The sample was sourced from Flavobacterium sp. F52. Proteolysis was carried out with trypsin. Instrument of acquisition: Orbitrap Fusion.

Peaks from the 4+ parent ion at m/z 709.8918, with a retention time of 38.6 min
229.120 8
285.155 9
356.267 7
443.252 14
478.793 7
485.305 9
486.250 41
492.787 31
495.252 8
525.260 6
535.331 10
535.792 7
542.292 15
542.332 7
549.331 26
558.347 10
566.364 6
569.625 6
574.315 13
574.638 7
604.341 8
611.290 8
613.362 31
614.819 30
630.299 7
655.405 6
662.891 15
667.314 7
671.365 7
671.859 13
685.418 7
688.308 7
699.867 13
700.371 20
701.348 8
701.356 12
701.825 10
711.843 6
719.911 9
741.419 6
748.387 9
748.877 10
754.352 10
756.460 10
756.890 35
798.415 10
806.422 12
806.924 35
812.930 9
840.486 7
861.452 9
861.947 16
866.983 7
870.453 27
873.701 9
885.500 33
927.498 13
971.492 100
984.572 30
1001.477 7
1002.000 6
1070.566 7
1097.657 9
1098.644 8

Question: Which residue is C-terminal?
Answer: The residue is lysine (K).

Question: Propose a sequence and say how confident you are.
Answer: {"KKVESIAEVLQVNGISAVPYHAGLDAK": 0.99}

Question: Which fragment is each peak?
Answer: internal VE 229.120, internal NGI 285.155, b3 356.267, b8++ 443.252, b4 485.305, y9++ 486.250, b9++ 492.787, y10++ 535.792, b10++ 549.331, y6 574.315, b11++ 613.362, y12++ 614.819, b12++ 662.891, y13++ 671.365, b6 685.418, y14++ 699.867, y14++ isotope 700.371, b13++ 719.911, y15-NH3++ 748.387, b7 756.460, y15++ 756.890, y16++ 806.422, y17-H2O++ 861.452, y17-NH3++ 861.947, y17++ 870.453, b8 885.500, y9 971.492, b9 984.572, y10 1070.566, b10 1097.657